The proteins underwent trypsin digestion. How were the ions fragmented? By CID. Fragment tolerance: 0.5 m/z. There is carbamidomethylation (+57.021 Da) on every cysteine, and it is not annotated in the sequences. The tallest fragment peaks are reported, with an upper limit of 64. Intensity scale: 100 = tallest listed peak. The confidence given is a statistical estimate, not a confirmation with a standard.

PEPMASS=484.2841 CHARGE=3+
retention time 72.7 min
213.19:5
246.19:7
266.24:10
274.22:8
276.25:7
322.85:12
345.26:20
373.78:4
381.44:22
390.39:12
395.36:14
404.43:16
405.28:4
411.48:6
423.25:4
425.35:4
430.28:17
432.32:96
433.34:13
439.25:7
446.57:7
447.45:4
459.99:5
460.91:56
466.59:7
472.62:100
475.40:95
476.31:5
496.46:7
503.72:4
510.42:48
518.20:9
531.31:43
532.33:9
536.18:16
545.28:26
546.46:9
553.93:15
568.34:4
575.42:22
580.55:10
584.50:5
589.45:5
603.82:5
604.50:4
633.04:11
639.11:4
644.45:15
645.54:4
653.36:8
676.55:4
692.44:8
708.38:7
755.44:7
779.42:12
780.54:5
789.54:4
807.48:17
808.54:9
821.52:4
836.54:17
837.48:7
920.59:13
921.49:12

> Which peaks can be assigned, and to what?
274.22 -> y2 +VR, 345.26 -> y3 +A, 432.32 -> y4 +S, 531.31 -> y5 +V, 266.24 -> y5²⁺, 644.45 -> y6 +I, 322.85 -> y6²⁺, 604.50 -> y11²⁺, 633.04 -> y12²⁺ +G, 676.55 -> y13²⁺ +S, 708.38 -> b7, 807.48 -> b8 +V, 404.43 -> b8²⁺, 920.59 -> b9 +I, 460.91 -> b9²⁺, 510.42 -> b10²⁺ +V, 553.93 -> b11²⁺ +S, 589.45 -> b12²⁺ +A, 639.11 -> b13²⁺ +V, 395.36 -> b8-H2O²⁺, 580.55 -> b12-H2O²⁺, 433.34 -> y4+i, 532.33 -> y5+i, 645.54 -> y6+i, 808.54 -> b8+i

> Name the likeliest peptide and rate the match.
VSGLHDVVIVSAVR
Confidence: confident, 99%
Other contenders: none

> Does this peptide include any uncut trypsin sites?
No missed cleavages.

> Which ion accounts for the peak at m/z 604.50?
The ion observed at m/z 604.50 is y11²⁺. It represents the last 11 residues (LHDVVIVSAVR), charge 2+.